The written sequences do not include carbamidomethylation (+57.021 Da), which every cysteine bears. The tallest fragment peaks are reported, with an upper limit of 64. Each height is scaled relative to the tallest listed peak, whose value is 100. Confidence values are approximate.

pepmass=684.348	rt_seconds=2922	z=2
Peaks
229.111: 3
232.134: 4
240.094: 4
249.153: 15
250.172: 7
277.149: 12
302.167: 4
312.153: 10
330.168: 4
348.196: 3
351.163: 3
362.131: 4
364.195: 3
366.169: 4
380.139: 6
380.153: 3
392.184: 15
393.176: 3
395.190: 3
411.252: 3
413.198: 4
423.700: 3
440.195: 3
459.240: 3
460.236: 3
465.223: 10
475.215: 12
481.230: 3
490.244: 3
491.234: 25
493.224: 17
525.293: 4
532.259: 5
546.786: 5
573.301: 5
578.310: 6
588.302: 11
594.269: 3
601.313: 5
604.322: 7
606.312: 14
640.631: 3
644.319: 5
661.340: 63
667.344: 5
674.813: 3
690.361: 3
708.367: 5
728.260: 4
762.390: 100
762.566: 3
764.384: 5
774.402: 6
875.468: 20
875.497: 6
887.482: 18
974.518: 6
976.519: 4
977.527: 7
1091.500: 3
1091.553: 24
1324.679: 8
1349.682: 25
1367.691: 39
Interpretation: LYDTLTGIQMGR
Confidence: 0.99
Formula: C59H98N16O19S
Intensity explained: 59%
Backbone bonds with an ion: 7 of 11
Observed mass: 1366.681 Da
Residues the ladder does not order: L1-Y2, Q9-R12
Interpreted peaks: 762.390 y(7), 661.340 y(6), 1367.691 p, 491.234 y(4), 1091.553 y(10), 875.468 y(8), 493.224 b(4), 392.184 b(3), 606.312 b(5), 475.215 b(4)-H2O, 277.149 b(2), 588.302 b(5)-H2O, 604.322 y(5), 764.384 b(7), 644.319 y(6)-NH3, 976.519 y(9)

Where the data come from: The digestion used trypsin.